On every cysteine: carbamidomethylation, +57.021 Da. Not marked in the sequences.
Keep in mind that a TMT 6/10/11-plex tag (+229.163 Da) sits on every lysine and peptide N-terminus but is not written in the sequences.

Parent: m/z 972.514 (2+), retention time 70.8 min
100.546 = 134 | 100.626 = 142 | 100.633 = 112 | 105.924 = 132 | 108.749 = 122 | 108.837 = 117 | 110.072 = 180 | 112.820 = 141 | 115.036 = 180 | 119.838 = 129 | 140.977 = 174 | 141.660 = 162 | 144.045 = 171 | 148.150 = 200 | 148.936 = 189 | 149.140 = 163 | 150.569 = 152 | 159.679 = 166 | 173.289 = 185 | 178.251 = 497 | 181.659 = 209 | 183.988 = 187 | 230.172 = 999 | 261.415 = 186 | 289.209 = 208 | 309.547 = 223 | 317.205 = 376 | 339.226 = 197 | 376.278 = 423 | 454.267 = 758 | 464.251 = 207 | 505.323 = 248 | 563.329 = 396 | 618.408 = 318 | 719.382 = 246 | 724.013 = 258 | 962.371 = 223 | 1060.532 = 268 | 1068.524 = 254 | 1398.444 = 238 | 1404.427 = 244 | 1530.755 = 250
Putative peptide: SHHGAWYEEIEK
Confidence in the match: 0.99
Not ruled out: none in contention
Modified residues: only the fixed ones
Molecular formula: C83[13C]8H132N20[15N]2O25
Calculated mass: 1942.9943 Da
Explained intensity: 43%
Protein's organism: Desulfitobacterium hafniense
Precursor neutral mass: 1943.013 Da
Stretches of unproven order: H3-A5, W6-Y7
Peak annotations: 376.278 -> y1, 505.323 -> y2, 618.408 -> y3, 317.205 -> b1, 454.267 -> b2, 719.382 -> b5, 1068.524 -> b7, 289.209 -> a1, 563.329 -> a3, 110.072 -> imm(H), 230.172 -> tag ion

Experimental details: This sample is of Desulfitobacterium hafniense DCB-2 origin. Experimental condition: strain: DCB-2; material: cells; extract: OFF-Gel peptide fraction; fraction: 05. For digestion, trypsin was used. Measured on Orbitrap Fusion Lumos (HCD).